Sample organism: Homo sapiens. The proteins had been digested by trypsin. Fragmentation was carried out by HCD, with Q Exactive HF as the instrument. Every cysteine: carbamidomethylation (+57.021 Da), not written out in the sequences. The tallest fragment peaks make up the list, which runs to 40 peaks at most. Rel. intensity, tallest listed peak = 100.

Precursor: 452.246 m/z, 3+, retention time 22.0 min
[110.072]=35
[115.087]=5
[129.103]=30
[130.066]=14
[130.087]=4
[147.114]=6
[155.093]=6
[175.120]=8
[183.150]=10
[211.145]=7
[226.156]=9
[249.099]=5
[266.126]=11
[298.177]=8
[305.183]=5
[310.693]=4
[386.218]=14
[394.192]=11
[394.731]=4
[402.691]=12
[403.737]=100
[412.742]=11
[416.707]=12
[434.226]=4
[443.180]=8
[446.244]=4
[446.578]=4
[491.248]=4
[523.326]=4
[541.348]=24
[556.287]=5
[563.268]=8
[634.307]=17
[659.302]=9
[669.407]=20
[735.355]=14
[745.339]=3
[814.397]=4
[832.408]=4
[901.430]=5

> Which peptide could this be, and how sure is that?
PKPLSPTAEESAK
Estimated confidence: 99%

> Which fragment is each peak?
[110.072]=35 unknown
[115.087]=5 unknown
[129.103]=30 y1-18
[130.066]=14 unknown
[130.087]=4 y1-17
[147.114]=6 y1
[155.093]=6 unknown
[175.120]=8 unknown
[183.150]=10 unknown
[211.145]=7 unknown
[226.156]=9 b2
[249.099]=5 unknown
[266.126]=11 unknown
[298.177]=8 internal PLS
[305.183]=5 y3
[310.693]=4 b6^2
[386.218]=14 unknown
[394.192]=11 unknown
[394.731]=4 unknown
[402.691]=12 unknown
[403.737]=100 unknown
[412.742]=11 unknown
[416.707]=12 y8^2
[434.226]=4 y4
[443.180]=8 unknown
[446.244]=4 p-18^3
[446.578]=4 p-18^3 isotope
[491.248]=4 unknown
[523.326]=4 b5
[541.348]=24 unknown
[556.287]=5 y11-18^2
[563.268]=8 y5
[634.307]=17 y6
[659.302]=9 unknown
[669.407]=20 unknown
[735.355]=14 y7
[745.339]=3 unknown
[814.397]=4 y8-18
[832.408]=4 y8
[901.430]=5 y9-18

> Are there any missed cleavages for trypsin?
It has none.